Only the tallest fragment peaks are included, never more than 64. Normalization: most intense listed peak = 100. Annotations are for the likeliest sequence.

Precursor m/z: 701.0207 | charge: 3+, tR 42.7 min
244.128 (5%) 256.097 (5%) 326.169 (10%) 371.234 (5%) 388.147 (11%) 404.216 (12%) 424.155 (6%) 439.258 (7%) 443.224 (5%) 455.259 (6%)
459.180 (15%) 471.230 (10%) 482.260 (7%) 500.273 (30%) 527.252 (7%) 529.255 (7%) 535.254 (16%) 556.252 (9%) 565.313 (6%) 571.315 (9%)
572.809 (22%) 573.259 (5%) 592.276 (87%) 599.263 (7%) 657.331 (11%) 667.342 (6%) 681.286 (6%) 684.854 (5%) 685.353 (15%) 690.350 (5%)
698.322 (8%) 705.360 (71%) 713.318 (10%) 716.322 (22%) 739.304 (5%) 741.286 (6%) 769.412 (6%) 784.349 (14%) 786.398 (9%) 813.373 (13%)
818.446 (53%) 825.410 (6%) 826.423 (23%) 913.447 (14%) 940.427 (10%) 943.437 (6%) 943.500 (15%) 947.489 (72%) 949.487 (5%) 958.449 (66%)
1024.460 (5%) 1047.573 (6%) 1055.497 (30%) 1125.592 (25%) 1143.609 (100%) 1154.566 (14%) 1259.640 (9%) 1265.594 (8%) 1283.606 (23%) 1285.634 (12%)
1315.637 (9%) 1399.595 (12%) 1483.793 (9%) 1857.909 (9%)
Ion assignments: 404.216 -> y4, 535.254 -> y5 +M, 592.276 -> y6 +G, 705.360 -> y7 +I, 818.446 -> y8 +I, 947.489 -> y9 +E, 1143.609 -> y11 +PV, 500.273 -> b5, 571.315 -> b6 +A, 685.353 -> b7 +N, 786.398 -> b8 +T, 958.449 -> b10 +GD, 1055.497 -> b11 +P, 1154.566 -> b12 +V, 1283.606 -> b13 +E, 1125.592 -> y11-H2O, 326.169 -> b3-H2O, 482.260 -> b5-H2O, 667.342 -> b7-H2O, 825.410 -> b9-H2O, 940.427 -> b10-H2O, 1265.594 -> b13-H2O, 388.147 -> internal NTGD, 439.258 -> internal PVEI
Sequence: IETGVANTGDPVEIIGMGAEK - near certain, 99%
Modified residues: none
Elemental formula: C89H149N23O33S
Precursor error: -0.3 ppm
Backbone bonds with an ion: 12 of 20
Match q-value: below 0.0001
From protein: Elongation factor Tu (tuf, A5FIJ9)
Taxon: Flavobacterium johnsoniae
Residues the ladder does not order: I1-V5, G9-D10, G18-K21

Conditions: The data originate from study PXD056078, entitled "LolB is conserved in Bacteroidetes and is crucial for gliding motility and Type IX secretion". In terms of species, the sample is from Flavobacterium johnsoniae. Digestion was done with trypsin. Acquisition instrument: timsTOF Pro.